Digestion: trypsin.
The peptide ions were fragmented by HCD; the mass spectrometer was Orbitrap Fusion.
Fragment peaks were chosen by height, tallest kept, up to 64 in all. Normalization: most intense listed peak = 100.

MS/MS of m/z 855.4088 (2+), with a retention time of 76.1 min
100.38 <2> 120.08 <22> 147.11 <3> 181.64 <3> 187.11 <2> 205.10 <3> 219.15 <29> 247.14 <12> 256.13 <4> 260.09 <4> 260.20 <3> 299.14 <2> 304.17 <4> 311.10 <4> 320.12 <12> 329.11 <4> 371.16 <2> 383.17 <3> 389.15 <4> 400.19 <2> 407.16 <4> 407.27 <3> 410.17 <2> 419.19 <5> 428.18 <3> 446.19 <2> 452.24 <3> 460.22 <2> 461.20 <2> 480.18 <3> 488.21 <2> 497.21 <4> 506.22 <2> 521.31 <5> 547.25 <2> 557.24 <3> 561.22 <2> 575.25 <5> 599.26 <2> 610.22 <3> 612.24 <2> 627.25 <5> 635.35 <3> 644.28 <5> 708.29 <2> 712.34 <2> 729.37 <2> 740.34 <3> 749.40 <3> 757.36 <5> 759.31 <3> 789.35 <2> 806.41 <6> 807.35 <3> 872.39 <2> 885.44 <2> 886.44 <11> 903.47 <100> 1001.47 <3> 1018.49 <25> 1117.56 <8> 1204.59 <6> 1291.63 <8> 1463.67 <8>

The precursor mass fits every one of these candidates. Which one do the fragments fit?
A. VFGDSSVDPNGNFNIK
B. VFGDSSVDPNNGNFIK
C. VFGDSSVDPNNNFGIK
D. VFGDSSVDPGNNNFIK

Answer: D

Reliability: firm
Marked peaks: y8+ = 903.47, a2+ = 219.15, y9+ = 1018.49, imm F = 120.08, b2+ = 247.14, internal FGD = 320.12, y8-NH3+ = 886.44, y12+ = 1291.63, y10+ = 1117.56, y14+ = 1463.67, y11+ = 1204.59, y7+ = 806.41, b4+ = 419.19, internal PGNNNF = 644.28, b6-H2O+ = 575.25, y4+ = 521.31, b3+ = 304.17, internal FGDS = 407.16, internal PGNNN = 497.21, internal GDS = 260.09, y3+ = 407.27, y1+ = 147.11, y5+ = 635.35, b8+ = 807.35, internal FG = 205.10, y6+ = 749.40, internal PGNN = 383.17, y9-NH3+ = 1001.47, y2+ = 260.20, y8++ = 452.24, b5+ = 506.22, internal SV = 187.11, b5-H2O+ = 488.21